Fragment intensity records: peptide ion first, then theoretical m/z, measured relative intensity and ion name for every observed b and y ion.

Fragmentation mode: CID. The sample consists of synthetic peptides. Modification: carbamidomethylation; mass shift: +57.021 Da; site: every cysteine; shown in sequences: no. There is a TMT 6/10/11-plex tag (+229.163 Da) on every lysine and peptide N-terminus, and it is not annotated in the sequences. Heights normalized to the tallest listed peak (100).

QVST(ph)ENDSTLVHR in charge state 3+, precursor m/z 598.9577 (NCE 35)
175.119 14 y1
206.127 2 y3^2+
262.669 11 y4^2+
312.178 63 y2
313.193 20 y5^2+
356.709 70 y6^2+
358.229 22 b1
411.246 100 y3
414.222 24 y7^2+
457.297 75 b2
471.244 50 y8^2+
524.330 89 y4
535.765 46 y9^2+
544.329 54 b3
625.378 81 y5
626.272 40 y10^2+
669.788 5 y11^2+
712.410 68 y6
719.322 5 y12^2+
725.343 9 b4
810.877 45 b12^2+
827.437 40 y7
854.386 24 b5
941.480 19 y8
968.429 19 b6
1070.522 1 y9
1083.456 23 b7
1170.488 2 b8
1483.688 1 b11

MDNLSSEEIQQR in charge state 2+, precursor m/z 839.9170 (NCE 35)
303.178 4 y2
361.211 12 b1
401.706 3 y6^2+
431.236 7 y3
445.222 1 y7^2+
476.238 67 b2
488.738 4 y8^2+
544.320 37 y4
545.280 9 y9^2+
590.281 27 b3
602.302 6 y10^2+
659.815 8 y11^2+
673.363 33 y5
703.365 30 b4
790.397 74 b5
802.405 100 y6
877.429 21 b6
889.437 17 y7
976.469 39 y8
1006.471 34 b7
1089.553 20 y9
1135.514 63 b8
1203.596 85 y10
1248.598 26 b9
1318.623 21 y11
1376.656 13 b10
1504.715 13 b11

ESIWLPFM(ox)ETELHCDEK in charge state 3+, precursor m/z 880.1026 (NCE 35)
376.276 29 y1
459.221 43 y5^2+
505.318 43 y2
515.763 14 y6^2+
559.329 29 b3
620.345 43 y3
745.408 57 b4
780.376 100 y4
917.435 100 y5
929.966 29 b13^2+
947.450 14 y13^2+
1009.981 14 b14^2+
1030.519 29 y6
1040.490 14 y14^2+
1067.495 43 b15^2+
1132.016 14 b16^2+
1159.562 14 y7
1721.866 14 b12

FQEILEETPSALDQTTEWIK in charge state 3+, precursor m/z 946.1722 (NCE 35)
376.276 100 y1
377.239 21 b1
489.360 38 y2
505.297 3 b2
625.335 2 y8^2+
634.340 5 b3
675.439 51 y3
681.877 2 y9^2+
717.396 3 y10^2+
747.424 18 b4
760.912 2 y11^2+
804.482 15 y4
809.438 21 y12^2+
859.962 8 y13^2+
860.508 30 b5
905.529 21 y5
924.483 16 y14^2+
989.004 5 y15^2+
989.551 21 b6
1006.577 8 y6
1045.546 7 y16^2+
1102.088 5 y17^2+
1118.593 52 b7
1134.636 5 y7
1166.610 10 y18^2+
1219.641 64 b8
1249.663 10 y8
1362.747 5 y9
1403.726 5 b10
1474.763 8 b11
1587.847 8 b12
1617.869 3 y12
1702.874 2 b13

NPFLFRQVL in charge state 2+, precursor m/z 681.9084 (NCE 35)
231.170 2 y2
344.213 48 b1
441.266 3 b2
502.798 48 b6^2+
515.330 5 y4
566.827 38 b7^2+
588.334 17 b3
616.361 33 b8^2+
662.398 10 y5
701.418 38 b4
775.482 8 y6
848.487 19 b5
922.551 5 y7
1004.588 4 b6
1019.604 100 y8

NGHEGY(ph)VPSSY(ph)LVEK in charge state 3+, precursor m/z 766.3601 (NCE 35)
334.172 2 b4^2+
344.213 2 b1
359.239 2 y4^2+
362.682 5 b5^2+
376.276 33 y1
401.235 3 b2
484.197 39 b6^2+
505.318 53 y2
524.270 2 y6^2+
533.731 29 b7^2+
538.294 5 b3
567.786 5 y7^2+
582.258 3 b8^2+
604.387 33 y3
616.312 100 y8^2+
625.774 4 b9^2+
665.846 13 y9^2+
667.336 11 b4
669.290 6 b10^2+
717.471 43 y4
724.358 5 b5
787.361 3 y10^2+
790.805 7 b11^2+
815.872 2 y11^2+
847.347 53 b12^2+
896.881 41 b13^2+
960.500 14 y5
961.402 32 b14^2+
967.387 14 b6
977.434 3 y14^2+
1047.532 11 y6
1066.456 98 b7
1134.565 4 y7
1231.617 13 y8
1250.540 1 b9
1330.686 3 y9

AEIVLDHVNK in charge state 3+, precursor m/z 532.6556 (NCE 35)
363.727 23 y4^2+
376.276 10 y1
421.240 4 y5^2+
430.250 2 b2
477.782 4 y6^2+
490.319 100 y2
504.290 78 b7^2+
543.334 5 b3
553.824 23 b8^2+
583.858 3 y8^2+
589.387 30 y3
610.845 10 b9^2+
642.402 14 b4
648.380 1 y9^2+
726.446 3 y4
755.486 9 b5
841.473 2 y5
870.513 38 b6
1007.572 1 b7

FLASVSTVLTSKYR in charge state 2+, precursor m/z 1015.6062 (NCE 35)
377.239 29 b1
490.323 43 b2
548.340 7 y7^2+
561.360 51 b3
598.864 6 y8^2+
642.380 6 y9^2+
648.392 51 b4
691.914 3 y10^2+
695.440 11 y3
735.430 9 y11^2+
747.460 36 b5
770.948 8 y12^2+
782.472 28 y4
827.490 27 y13^2+
834.492 31 b6
847.019 14 b12^2+
883.520 40 y5
928.550 33 b13^2+
935.540 21 b7
996.604 48 y6
1034.608 12 b8
1095.672 35 y7
1147.692 18 b9
1196.720 33 y8
1248.740 13 b10
1283.752 100 y9
1335.772 5 b11
1382.820 24 y10
1469.853 56 y11
1540.890 46 y12
1653.974 27 y13
1693.030 3 b12
1856.093 16 b13

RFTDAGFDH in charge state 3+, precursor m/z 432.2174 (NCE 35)
156.077 9 y1
271.104 1 y2
317.697 1 b3^2+
375.211 26 b4^2+
410.729 3 b5^2+
418.172 10 y3
439.240 3 b6^2+
475.194 2 y4
512.774 5 b7^2+
546.231 7 y5
570.288 100 b8^2+

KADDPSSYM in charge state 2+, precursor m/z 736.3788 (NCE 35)
313.122 1 y2
444.763 100 b4^2+
493.290 1 b5^2+
536.806 6 b6^2+
580.322 13 b7^2+
584.238 19 y5
587.428 3 b1
658.465 1 b2
661.853 20 b8^2+
699.265 6 y6
773.492 17 b3
888.519 39 b4

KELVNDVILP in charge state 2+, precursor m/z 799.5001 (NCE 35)
579.350 10 b6^2+
628.884 19 b7^2+
685.426 68 b8^2+
741.968 100 b9^2+
1369.846 1 b8

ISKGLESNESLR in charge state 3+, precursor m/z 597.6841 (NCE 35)
175.119 6 y1
288.203 2 y2
343.254 13 b1
375.235 30 y3
394.276 9 b3^2+
422.786 11 b4^2+
430.286 4 b2
479.328 21 b5^2+
504.278 2 y4
543.850 43 b6^2+
587.366 21 b7^2+
618.321 2 y5
644.387 36 b8^2+
681.383 8 y10^2+
705.353 30 y6
708.909 100 b9^2+
724.899 77 y11^2+
752.425 75 b10^2+
787.544 2 b3
808.967 42 b11^2+
834.395 11 y7
947.479 4 y8
1004.501 8 y9

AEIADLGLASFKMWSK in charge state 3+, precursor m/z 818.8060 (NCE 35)
301.207 8 b1
376.276 25 y1
430.250 27 b2
463.308 15 y2
543.334 15 b3
569.346 9 y5^2+
614.371 14 b4
642.881 14 y6^2+
649.387 19 y3
686.397 22 y7^2+
721.915 19 y8^2+
729.398 78 b5
778.457 10 y9^2+
780.428 25 y4
806.968 10 y10^2+
837.995 29 b12^2+
842.482 13 b6
863.510 100 y11^2+
899.504 21 b7
903.515 25 b13^2+
921.023 19 y12^2+
956.542 26 y13^2+
996.555 15 b14^2+
1012.588 25 b8
1040.071 18 b15^2+
1077.605 20 y15^2+
1083.625 11 b9
1137.685 8 y5
1170.657 3 b10
1284.754 3 y6
1317.725 1 b11
1371.786 8 y7
1442.823 5 y8
1612.929 2 y10

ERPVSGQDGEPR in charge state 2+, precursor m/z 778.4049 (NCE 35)
272.172 55 y2
359.213 3 b1
458.236 59 y4
515.314 10 b2
549.791 9 b8^2+
573.263 2 y5
599.302 11 y11^2+
642.823 8 b10^2+
691.349 5 b11^2+
701.321 6 y6
711.435 1 b4
758.343 3 y7
845.375 2 y8
944.443 1 y9
983.547 3 b7
1041.496 17 y10
1098.574 100 b8
1155.596 3 b9
1284.638 58 b10
1381.691 3 b11